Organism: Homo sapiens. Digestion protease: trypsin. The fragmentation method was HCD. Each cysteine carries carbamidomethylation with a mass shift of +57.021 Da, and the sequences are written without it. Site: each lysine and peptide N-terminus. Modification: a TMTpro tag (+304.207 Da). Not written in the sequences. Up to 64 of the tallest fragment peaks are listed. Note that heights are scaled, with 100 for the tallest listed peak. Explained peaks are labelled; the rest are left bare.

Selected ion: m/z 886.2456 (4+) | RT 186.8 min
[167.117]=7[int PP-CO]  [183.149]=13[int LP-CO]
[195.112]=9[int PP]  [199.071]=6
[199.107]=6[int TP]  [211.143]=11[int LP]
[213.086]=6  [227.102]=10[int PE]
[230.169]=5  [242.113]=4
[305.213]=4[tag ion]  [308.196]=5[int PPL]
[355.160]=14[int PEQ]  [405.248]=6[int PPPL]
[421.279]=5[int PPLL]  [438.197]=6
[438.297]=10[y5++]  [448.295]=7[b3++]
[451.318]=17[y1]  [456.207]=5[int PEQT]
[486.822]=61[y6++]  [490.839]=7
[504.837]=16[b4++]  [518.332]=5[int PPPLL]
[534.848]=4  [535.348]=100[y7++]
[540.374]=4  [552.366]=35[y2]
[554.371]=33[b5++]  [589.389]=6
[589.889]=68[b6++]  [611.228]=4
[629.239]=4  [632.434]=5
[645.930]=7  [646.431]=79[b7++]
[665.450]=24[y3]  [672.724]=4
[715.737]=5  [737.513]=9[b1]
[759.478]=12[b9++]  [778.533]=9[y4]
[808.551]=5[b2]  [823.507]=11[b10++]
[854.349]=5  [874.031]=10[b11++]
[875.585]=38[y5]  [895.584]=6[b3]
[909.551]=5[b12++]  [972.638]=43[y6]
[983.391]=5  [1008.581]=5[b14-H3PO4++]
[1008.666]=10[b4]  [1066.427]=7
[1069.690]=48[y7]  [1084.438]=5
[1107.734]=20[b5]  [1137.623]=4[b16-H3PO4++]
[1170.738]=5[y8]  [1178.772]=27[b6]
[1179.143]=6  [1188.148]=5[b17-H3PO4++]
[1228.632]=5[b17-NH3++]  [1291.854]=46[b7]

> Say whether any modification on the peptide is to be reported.
Yes. Reportable: phosphorylation on S13.

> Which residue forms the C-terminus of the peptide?
Lysine (K).

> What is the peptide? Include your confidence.
1. KASLVALPEQTAS[Phospho]EEETPPPLLTK (0.98)

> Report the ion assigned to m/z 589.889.
The signal at m/z 589.889 corresponds to b6++, namely the first 6 residues (KASLVA), charge 2+.

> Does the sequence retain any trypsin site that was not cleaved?
The missed-cleavage count is 1, with no cut after K1.

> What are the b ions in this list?
b1, b2, b3, b4, b5, b6, b7, b9, b10, b11 and b12.